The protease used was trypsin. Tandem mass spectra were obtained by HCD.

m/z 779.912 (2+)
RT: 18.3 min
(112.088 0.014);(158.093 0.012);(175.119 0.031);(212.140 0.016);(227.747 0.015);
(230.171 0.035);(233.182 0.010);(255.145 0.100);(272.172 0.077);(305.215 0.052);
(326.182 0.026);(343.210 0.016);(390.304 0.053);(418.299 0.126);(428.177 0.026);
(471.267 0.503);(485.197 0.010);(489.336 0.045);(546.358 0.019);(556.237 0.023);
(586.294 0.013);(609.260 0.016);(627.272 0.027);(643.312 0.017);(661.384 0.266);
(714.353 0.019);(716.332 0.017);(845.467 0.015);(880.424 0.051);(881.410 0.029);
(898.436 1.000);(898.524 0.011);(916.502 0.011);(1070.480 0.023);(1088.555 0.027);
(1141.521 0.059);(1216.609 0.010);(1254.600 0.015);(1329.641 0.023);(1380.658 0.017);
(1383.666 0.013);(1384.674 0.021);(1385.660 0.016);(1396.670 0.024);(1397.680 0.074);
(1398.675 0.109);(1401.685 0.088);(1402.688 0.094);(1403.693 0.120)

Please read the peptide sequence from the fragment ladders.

The precursor's neutral mass is 1557.809 Da, given m/z 779.912 and charge 2+.

Start at 19.018 (water plus a proton) and follow the y series from the C-terminus:
y1 175.119: +156.101 = R
y2 272.172: +97.053 = P
y3 343.210: +71.038 = A
y? 471.267: +128.057 = a gap that fits Q, or A + G (order open)
y? 586.294: +115.027 = D
y? 643.312: +57.018 = G
y? 714.353: +71.041 = A
y? 898.436: +184.083 = a gap that fits P + S (order open)
y? 1070.480: +172.044 = a gap that fits D + G (order open)
y? 1141.521: +71.041 = A
Final y -> MH+: 417.30 = L/I with the terminal +304.21

b series, read from the N-terminus, beginning at a proton (1.007):
b1 418.299: +417.292 = L/I with the terminal +304.21
b2 489.336: +71.037 = A
b3 546.358: +57.022 = G
b4 661.384: +115.026 = D
b6 845.467: +184.083 = a gap that fits P + S (order open)
b7 916.502: +71.035 = A
b9 1088.555: +172.053 = a gap that fits D + G (order open)
b? 1216.609: +128.054 = a gap that fits Q, or A + G (order open)
What is left from the last b ion to MH+ less water: 324.20 = unidentified residues

From these steps alone: (tmtpro)-LAGD<184.083>AGD<128.054>APR. L stands for leucine or isoleucine, which have the same mass.

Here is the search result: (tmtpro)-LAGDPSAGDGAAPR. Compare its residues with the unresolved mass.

PS accounts for the 184.083 gap (calc. 184.085).
GA accounts for the 128.054 gap (calc. 128.059).
Its calculated mass is 1557.807 Da, and the precursor gives 1557.809.

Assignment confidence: firm
Explained peaks: 175.12 -> y1, 272.17 -> y2, 343.21 -> y3, 471.27 -> y5, 586.29 -> y6, 643.31 -> y7, 714.35 -> y8, 898.44 -> y10, 1070.48 -> y12, 1141.52 -> y13, 418.30 -> b1, 489.34 -> b2, 546.36 -> b3, 661.38 -> b4, 845.47 -> b6, 916.50 -> b7, 1088.56 -> b9, 1216.61 -> b11, 158.09 -> y1-NH3, 255.15 -> y2-NH3, 326.18 -> y3-NH3, 880.42 -> y10-H2O, 881.41 -> y10-NH3, 390.30 -> a1, 428.18 -> int. PSAGD, 485.20 -> int. PSAGDG, 112.09 -> R-NH3 immonium, 305.22 -> whole tag